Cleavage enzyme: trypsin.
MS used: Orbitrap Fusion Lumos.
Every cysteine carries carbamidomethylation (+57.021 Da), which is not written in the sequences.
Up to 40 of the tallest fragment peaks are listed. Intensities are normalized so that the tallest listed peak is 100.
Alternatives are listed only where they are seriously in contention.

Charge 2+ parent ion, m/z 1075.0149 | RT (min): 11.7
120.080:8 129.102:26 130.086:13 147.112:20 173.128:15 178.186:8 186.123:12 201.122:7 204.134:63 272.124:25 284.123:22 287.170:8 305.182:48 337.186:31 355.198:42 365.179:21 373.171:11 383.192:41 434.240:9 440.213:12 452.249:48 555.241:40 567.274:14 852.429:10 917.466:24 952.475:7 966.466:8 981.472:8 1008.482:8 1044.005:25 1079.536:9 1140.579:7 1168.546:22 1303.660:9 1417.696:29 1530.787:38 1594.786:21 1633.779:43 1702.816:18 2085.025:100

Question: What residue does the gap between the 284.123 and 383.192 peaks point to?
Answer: The peaks are 99.069 apart, matching valine (V) with residue mass 99.068.

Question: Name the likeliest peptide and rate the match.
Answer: (-17.03)-QATVGDINTERPGM(+15.99)LDFTGK
Certainty: 0.98

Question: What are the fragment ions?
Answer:
204.134,y2
452.249,y4
305.182,y3
1633.779,b16-CH4SO
355.198,a4
383.192,b4
555.241,b6
1530.787,y14-CH4SO
1417.696,y13-CH4SO
129.102,y1-H2O
272.124,int VGD
917.466,y9-CH4SO
284.123,b3
1168.546,b11
1594.786,y14
365.179,b4-H2O
147.112,y1
173.128,int TV-CO
567.274,y5
130.086,y1-NH3
440.213,b5
186.123,y2-H2O
373.171,int TVGD
434.240,y4-H2O
1303.660,y12-CH4SO
120.080,immonium F
981.472,y9
287.170,y3-H2O
201.122,int TV